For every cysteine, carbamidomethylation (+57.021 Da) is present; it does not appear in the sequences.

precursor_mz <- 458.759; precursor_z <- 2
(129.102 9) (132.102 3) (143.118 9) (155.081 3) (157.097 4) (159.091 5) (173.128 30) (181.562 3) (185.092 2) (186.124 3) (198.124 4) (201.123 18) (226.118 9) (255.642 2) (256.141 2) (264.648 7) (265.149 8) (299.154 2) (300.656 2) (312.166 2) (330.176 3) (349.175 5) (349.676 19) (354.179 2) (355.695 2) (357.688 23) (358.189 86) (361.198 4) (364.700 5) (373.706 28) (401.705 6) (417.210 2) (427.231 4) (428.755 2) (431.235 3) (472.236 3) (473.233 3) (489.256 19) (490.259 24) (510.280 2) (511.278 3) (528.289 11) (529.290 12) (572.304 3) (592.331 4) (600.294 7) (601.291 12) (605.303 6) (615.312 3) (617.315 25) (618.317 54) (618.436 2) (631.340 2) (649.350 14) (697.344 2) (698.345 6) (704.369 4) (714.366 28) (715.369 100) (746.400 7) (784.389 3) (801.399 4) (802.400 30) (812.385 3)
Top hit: GLPGSGKSTL [fair]
Identified fragments: y1+ at 132.102, a2+ at 143.118, y8-H2O++ at 364.700, y8++ at 373.706, y6+ at 592.331, y7-H2O+ at 631.340, y7+ at 649.350, y8+ at 746.400

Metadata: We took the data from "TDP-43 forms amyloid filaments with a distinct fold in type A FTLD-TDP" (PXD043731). Organism: Homo sapiens. Digest: chymotrypsin. Data were collected with HCD fragmentation on Orbitrap Eclipse.